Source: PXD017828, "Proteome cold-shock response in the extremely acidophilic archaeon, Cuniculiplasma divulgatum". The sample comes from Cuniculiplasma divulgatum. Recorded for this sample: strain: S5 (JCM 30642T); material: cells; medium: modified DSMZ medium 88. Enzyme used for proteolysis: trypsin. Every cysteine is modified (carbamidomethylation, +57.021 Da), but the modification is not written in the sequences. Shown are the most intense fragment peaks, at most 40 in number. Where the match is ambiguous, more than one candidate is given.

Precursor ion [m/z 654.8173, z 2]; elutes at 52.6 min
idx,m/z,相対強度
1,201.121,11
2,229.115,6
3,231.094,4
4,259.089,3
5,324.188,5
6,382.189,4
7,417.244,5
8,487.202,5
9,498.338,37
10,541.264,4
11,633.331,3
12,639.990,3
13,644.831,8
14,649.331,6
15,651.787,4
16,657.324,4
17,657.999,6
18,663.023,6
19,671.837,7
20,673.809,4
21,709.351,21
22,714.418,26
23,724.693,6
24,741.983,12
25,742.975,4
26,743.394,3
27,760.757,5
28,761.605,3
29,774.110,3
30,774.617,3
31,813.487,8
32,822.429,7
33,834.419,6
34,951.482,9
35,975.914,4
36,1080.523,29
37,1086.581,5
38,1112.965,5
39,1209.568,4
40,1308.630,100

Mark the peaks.
y3 +ELR 417.24; y5 +YE 709.35; y6 +I 822.43; y7 +E 951.48; y8 +E 1080.52; y9 +E 1209.57; b2 +VE 229.12; b4 +EE 487.20; a2 201.12; precursor 1308.63

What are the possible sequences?
- VEEEIYEELR | 99%

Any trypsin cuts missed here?
Zero.

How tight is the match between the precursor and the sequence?
The m/z calculates to 654.8195, so the error is -3.4 ppm.